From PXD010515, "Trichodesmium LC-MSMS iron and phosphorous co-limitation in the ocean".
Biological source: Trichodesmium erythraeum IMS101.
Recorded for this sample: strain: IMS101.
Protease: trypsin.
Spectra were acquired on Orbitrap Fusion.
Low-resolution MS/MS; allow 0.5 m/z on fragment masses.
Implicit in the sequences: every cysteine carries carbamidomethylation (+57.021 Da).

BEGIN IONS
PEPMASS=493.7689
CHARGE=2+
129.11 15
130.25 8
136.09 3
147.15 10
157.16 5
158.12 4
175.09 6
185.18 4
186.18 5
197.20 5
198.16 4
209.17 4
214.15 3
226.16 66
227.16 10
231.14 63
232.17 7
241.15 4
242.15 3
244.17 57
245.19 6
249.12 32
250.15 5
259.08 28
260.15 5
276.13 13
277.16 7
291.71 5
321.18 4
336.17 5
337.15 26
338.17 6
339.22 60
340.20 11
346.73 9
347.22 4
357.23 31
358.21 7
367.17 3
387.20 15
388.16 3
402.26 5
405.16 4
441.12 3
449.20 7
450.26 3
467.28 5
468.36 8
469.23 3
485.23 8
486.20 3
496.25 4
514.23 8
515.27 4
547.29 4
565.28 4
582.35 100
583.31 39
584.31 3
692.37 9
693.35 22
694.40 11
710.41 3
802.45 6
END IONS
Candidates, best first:
1) EFQPQLPK | 0.99
Molecular formula: C46H71N11O13
Precursor error: -0.0 ppm
Explained intensity: 65%
From protein: Uncharacterized protein (Tery_4593, Q10W05)
Residues: 196-203
Organism: Trichodesmium erythraeum
Assignments:
* 147.15 = y1
* 244.17 = y2
* 357.23 = y3
* 582.35 = y5
* 291.71 = y5++
* 710.41 = y6
* 277.16 = b2
* 405.16 = b3
* 129.11 = y1-H2O
* 226.16 = y2-H2O
* 339.22 = y3-H2O
* 467.28 = y4-H2O
* 468.36 = y4-NH3
* 565.28 = y5-NH3
* 692.37 = y6-H2O
* 693.35 = y6-NH3
* 259.08 = b2-H2O
* 387.20 = b3-H2O
* 249.12 = a2
* 358.21 = y3 isotope
* 469.23 = y4-NH3 isotope
* 583.31 = y5 isotope
* 694.40 = y6-NH3 isotope